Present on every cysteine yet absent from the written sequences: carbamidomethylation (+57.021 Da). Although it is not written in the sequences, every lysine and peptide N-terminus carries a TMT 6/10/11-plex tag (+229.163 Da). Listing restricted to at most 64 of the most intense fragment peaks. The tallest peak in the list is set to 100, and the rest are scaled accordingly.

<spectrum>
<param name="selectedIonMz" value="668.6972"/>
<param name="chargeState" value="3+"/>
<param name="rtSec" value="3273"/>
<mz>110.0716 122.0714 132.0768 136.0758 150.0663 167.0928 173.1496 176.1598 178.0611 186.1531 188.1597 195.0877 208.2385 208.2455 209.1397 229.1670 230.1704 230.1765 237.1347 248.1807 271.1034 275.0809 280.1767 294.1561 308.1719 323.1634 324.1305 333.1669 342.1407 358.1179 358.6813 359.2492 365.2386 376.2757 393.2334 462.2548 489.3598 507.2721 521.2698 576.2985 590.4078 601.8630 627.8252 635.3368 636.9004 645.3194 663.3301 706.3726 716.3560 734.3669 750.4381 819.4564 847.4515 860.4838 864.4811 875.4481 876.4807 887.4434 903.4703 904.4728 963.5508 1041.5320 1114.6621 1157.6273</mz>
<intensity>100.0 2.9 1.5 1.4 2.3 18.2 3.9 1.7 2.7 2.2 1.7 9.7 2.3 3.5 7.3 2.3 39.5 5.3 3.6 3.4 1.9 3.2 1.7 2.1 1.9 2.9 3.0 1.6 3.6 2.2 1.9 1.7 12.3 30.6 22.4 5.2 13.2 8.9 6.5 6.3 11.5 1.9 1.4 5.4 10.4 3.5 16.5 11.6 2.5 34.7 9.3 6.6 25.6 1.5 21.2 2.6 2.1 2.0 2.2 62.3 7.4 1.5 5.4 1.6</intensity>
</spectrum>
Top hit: YS[-18.0106]NSALGHVNCTIK 85%; alternatively YSNS[-18.0106]ALGHVNCTIK 5%
The fragments leave the site open.
Mods: dehydration on S2 | Monoisotopic mass: 2003.0664 Da | Precursor error: +1.7 ppm | Intensity explained: 86% | Bond coverage: 13 of 13 | Protein: Reticulon-4 (RTN4, Q9NQC3) | Measured neutral mass: 2003.070 Da
Fragment ions under the best match: 110.0716 immonium H; 136.0758 immonium Y; 167.0928 internal-GH-CO; 195.0877 internal-GH; 209.1397 internal-HV-CO; 230.1704 whole tag; 237.1347 internal-HV; 271.1034 internal-S[-18.0106]NS; 275.0809 internal-NC; 294.1561 internal-GHV; 308.1719 internal-LGH; 342.1407 internal-S[-18.0106]NSA; 359.2492 y1-NH3; 365.2386 a1; 376.2757 y1; 393.2334 b1; 462.2548 b2; 489.3598 y2; 521.2698 b8(2+); 576.2985 b3; 590.4078 y3; 627.8252 b10(2+); 635.3368 a4; 645.3194 b4-H2O; 663.3301 b4; 706.3726 a5; 716.3560 b5-H2O; 734.3669 b5; 750.4381 y4; 819.4564 a6; 847.4515 b6; 864.4811 y5; 876.4807 a7; 887.4434 b7-NH3; 904.4728 b7; 963.5508 y6; 1041.5320 b8; 1157.6273 y8

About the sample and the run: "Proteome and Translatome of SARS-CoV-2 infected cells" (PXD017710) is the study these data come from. The analysed material came from Homo sapiens. Sample conditions: run type: fraction series; material: cells; fraction: 8. The digestion used trypsin. Data were collected with HCD fragmentation on Q Exactive HF.